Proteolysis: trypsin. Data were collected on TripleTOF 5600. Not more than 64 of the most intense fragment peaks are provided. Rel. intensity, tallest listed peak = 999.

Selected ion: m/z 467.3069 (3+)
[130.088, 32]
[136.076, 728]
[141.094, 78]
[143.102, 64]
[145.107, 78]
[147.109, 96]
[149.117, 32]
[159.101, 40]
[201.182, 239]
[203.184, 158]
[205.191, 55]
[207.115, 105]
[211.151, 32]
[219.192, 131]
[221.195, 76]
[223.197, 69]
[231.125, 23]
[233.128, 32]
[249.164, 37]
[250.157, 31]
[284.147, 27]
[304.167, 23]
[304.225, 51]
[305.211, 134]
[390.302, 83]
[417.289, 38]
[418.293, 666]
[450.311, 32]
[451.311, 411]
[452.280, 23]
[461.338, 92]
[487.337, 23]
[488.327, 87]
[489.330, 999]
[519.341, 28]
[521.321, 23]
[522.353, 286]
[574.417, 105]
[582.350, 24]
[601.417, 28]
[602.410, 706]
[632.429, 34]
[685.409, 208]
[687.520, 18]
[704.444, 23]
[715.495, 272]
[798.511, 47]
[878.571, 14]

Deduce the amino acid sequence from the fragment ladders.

The 3+ precursor ion, m/z 467.3069, has neutral mass 1398.899 Da.

y series (read from the C-terminus; start 19.018, water plus a proton):
y1 451.311: +432.293 = K(+304.21)
y2 522.353: +71.042 = A
y3 685.409: +163.056 = Y
y4 798.511: +113.102 = L/I
The gap from the last y ion to the whole peptide (MH+) is 601.40, which corresponds to an unassigned stretch

Starting from a proton (1.007), the b series reads from the N-terminus:
b1 418.293: +417.286 = L/I with the terminal +304.21
b2 489.330: +71.037 = A
b3 602.410: +113.080 = L/I
b4 715.495: +113.085 = L/I
b5 878.571: +163.076 = Y
MH+ - H2O - last b ion: 503.32 = a gap, perhaps A + K(+304.21)

The peptide assignment is [iTRAQ8plex]-LAILYAK[iTRAQ8plex], for which the calculated mass is 1398.906 Da. The steps do not tell L from I, so the letters chosen there are not shown by the ladders.

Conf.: 99%
Peak identities: [(451.311, "y1"), (522.353, "y2"), (685.409, "y3"), (798.511, "y4"), (418.293, "b1"), (489.330, "b2"), (602.410, "b3"), (715.495, "b4"), (878.571, "b5"), (390.302, "a1"), (461.338, "a2"), (574.417, "a3"), (136.076, "Y immonium"), (305.211, "cleaved tag")]